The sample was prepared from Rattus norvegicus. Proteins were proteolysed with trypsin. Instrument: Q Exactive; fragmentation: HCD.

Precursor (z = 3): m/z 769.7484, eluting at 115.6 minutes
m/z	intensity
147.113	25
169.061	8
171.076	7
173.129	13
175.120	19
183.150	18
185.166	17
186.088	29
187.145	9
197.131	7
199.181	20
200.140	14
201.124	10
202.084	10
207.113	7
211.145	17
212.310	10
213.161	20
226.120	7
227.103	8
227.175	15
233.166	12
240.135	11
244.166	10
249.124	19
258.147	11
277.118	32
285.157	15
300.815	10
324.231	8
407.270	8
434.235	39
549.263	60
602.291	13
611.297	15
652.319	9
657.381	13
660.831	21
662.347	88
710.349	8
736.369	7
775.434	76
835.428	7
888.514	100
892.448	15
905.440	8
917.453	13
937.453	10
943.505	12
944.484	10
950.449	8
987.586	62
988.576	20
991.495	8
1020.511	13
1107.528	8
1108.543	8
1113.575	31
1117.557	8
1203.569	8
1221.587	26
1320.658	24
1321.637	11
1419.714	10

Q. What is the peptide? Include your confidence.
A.
  GQVVLHEEQSNVVLLLDTTGR (confidence 99%)

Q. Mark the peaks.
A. 888.514 [y(8)], 662.347 [y(6)], 775.434 [y(7)], 987.586 [y(9)], 549.263 [y(5)], 434.235 [y(4)], 186.088 [b(2)], 1221.587 [b(11)], 1320.658 [b(12)], 660.831 [b(12)^2], 199.181 [int. LL-28], 213.161 [int. VL], 175.120 [y(1)], 185.166 [int. VL-28], 285.157 [b(3)], 611.297 [b(11)^2], 227.175 [int. LL], 892.448 [b(8)], 1020.511 [b(9)], 602.291 [b(11)-18^2], 1419.714 [b(13)], 202.084 [int. SN], 652.319 [b(12)-17^2], 169.061 [b(2)-17], 1203.569 [b(11)-18]

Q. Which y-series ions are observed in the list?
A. y1, y4, y5, y6, y7, y8 and y9.

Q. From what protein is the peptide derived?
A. von Willebrand factor A domain-containing protein 8 (Vwa8, A0A0G2K3W1), residues 1179 to 1199; number of other genes with the same peptide: 1.

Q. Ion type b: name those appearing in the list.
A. b2, b3, b8, b9, b11, b12 and b13.